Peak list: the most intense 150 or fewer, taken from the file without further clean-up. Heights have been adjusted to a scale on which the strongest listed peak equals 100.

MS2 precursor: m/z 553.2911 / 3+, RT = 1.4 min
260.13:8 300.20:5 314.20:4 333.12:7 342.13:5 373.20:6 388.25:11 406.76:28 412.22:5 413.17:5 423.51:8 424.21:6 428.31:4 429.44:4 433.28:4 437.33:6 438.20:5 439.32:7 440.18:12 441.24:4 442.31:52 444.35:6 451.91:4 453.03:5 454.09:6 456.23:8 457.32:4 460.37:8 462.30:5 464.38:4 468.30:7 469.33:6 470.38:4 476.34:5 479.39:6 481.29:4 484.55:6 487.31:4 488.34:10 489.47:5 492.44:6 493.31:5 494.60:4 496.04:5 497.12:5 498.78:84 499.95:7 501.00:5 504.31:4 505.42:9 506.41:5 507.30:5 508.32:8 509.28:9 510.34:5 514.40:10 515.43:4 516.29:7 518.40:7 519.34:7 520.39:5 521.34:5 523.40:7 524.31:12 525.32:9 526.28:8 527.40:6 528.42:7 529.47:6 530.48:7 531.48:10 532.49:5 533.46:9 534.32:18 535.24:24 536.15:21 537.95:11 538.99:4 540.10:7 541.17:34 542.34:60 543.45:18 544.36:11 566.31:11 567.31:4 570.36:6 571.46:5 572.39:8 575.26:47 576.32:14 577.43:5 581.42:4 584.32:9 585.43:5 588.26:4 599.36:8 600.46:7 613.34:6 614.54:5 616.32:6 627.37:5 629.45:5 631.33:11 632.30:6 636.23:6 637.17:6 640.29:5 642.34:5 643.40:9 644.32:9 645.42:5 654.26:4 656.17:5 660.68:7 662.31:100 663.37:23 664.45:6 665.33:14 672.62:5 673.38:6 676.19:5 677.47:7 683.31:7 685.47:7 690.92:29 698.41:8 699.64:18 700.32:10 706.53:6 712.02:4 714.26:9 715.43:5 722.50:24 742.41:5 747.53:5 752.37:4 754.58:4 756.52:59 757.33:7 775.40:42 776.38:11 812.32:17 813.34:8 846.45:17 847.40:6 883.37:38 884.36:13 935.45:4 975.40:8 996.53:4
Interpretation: [Delta:H(2)C(2)]-ADVQGSVEAISDSLLK
ID confidence: 0.65
Precursor neutral mass: 1656.851 Da
Fragment matches: y2+ (260.13) | y3+ (373.20) | y7++ (388.25) | b8++ (406.76) | b4+ (440.18) | b4+ M+1 (441.24) | b9++ (442.31) | y4+ (460.37) | y9++ (488.34) | b10++ (498.78) | b11-H2O++ (533.46) | y10++ (537.95) | b11++ (542.34) | y5+ (575.26) | y5+ M+1 (576.32) | b6+ (584.32) | b6+ M+1 (585.43) | b13++ (643.40) | y6-H2O+ (644.32) | y6-H2O+ M+1 (645.42) | y6+ (662.31) | y6+ M+1 (663.37) | b7+ (683.31) | b14-H2O++ (690.92) | b14++ (700.32) | b15++ (756.52) | y7+ (775.40) | y7+ M+1 (776.38) | b8+ (812.32) | b8+ M+1 (813.34) | y8+ (846.45) | y8+ M+1 (847.40) | b9+ (883.37) | b9+ M+1 (884.36) | y9+ (975.40) | b10+ (996.53)

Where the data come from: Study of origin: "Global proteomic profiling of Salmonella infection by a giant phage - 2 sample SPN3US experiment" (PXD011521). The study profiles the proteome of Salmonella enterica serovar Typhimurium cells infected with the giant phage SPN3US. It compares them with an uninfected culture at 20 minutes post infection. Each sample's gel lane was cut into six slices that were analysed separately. The protein sample was treated with trypsin for digestion. Instrument of acquisition: LTQ Orbitrap Velos. Low-resolution MS/MS; allow 0.5 m/z on fragment masses.